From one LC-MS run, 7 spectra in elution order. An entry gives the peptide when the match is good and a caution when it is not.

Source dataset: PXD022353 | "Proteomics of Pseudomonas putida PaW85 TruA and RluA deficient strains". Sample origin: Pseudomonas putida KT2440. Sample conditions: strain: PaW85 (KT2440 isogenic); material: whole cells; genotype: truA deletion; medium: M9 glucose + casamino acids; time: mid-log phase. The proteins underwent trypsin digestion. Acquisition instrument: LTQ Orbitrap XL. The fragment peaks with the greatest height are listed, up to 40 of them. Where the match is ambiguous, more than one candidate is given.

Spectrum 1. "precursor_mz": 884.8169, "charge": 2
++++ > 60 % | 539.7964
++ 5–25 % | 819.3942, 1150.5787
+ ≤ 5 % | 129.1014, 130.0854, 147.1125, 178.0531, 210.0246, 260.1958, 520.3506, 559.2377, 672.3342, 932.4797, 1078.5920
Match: no peptide assigned
Neutral mass: 1767.619 Da

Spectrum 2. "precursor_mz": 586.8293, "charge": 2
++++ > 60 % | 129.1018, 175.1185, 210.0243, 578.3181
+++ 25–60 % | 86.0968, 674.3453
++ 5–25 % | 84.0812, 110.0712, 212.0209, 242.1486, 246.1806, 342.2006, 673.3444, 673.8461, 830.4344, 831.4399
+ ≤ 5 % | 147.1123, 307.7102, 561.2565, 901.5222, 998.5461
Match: unassigned
Neutral mass: 1171.644 Da

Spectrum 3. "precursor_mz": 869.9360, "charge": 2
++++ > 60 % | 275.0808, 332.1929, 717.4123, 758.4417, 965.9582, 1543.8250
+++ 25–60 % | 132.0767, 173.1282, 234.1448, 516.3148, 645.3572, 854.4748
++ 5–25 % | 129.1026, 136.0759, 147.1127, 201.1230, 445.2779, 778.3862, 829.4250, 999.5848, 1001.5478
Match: not identified
Neutral mass: 1737.857 Da

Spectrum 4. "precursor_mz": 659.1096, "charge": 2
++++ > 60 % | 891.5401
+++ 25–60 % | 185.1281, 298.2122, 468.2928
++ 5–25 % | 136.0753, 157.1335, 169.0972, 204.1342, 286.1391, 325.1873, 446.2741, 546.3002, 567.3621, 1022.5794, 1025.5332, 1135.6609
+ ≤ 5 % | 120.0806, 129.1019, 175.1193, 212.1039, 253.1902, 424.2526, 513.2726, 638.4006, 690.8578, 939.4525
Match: no peptide assigned
Neutral mass: 1316.205 Da

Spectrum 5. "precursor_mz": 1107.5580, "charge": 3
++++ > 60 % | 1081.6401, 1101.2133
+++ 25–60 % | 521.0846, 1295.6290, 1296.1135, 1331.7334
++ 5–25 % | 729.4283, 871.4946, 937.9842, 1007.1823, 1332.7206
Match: unknown
Neutral mass: 3319.652 Da

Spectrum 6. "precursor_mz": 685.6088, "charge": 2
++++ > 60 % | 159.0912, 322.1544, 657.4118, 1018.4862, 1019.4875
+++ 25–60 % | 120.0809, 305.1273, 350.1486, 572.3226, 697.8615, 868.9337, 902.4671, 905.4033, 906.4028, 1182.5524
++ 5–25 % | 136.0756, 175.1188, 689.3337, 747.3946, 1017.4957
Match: not identified
Neutral mass: 1369.203 Da

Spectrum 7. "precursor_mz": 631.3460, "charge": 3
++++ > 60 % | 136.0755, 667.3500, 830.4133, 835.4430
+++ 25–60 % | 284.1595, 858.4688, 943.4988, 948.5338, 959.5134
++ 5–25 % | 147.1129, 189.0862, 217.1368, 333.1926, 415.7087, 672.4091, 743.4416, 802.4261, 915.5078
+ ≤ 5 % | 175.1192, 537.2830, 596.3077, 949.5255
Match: not identified
Neutral mass: 1891.016 Da
Some peaks fit a peptide that may have been co-isolated: RGGEPVAYILGLQGFWK [z=3] - 147.1129 y1 | 333.1926 y2 | 537.2830 y4 | 667.3500 b7 | 830.4133 b8 | 835.4430 y7 | 943.4988 b9 | 948.5338 y8